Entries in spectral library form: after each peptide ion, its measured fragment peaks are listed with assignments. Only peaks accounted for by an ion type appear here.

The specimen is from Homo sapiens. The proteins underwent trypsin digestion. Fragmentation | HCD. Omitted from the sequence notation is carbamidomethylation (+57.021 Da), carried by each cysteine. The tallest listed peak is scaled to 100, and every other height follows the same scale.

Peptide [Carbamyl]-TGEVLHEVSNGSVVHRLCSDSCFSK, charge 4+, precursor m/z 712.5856
234.145 23 y2
286.140 18 internal GEV
331.124 25 b3
430.193 20 b4
583.778 17 b11²⁺
628.276 37 y5
630.285 20 y10²⁺
698.810 73 y11²⁺
702.336 28 b19³⁺
748.343 100 y12²⁺
769.024 24 y20³⁺
797.879 45 y13²⁺
806.707 17 y21³⁺
809.377 33 b7
839.743 16 y22³⁺
841.396 35 y14²⁺
869.905 40 y15²⁺
870.406 47 y15²⁺ iso1
901.760 70 y24³⁺
908.450 31 b8
926.925 30 y16²⁺
970.441 50 y17²⁺
995.471 20 b9
1019.984 22 y18²⁺
1020.477 31 y18²⁺ iso1
1084.498 32 y19²⁺
1235.577 15 b12-H2O
Est. probability: 99%